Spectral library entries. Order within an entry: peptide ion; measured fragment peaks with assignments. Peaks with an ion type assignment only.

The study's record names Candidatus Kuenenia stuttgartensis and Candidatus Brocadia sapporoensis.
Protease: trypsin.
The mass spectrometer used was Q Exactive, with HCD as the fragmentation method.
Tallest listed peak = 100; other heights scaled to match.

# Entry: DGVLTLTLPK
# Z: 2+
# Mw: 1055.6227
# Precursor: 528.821
mass/charge	rel. int.	label
74.061	8	immonium T
84.082	28	immonium K-NH3
86.097	100	immonium L/I
88.040	7	a1
129.103	31	y1-H2O
130.087	8	y1-NH3
147.113	15	y1
173.057	8	b2
226.156	7	y2-H2O
244.130	8	a3
244.166	34	y2
272.125	13	b3
298.177	5	int(TLT-H2O)
316.188	4	int(TLT)
458.300	4	y4
672.429	7	y6
785.514	6	y7
Chance of being right: 99%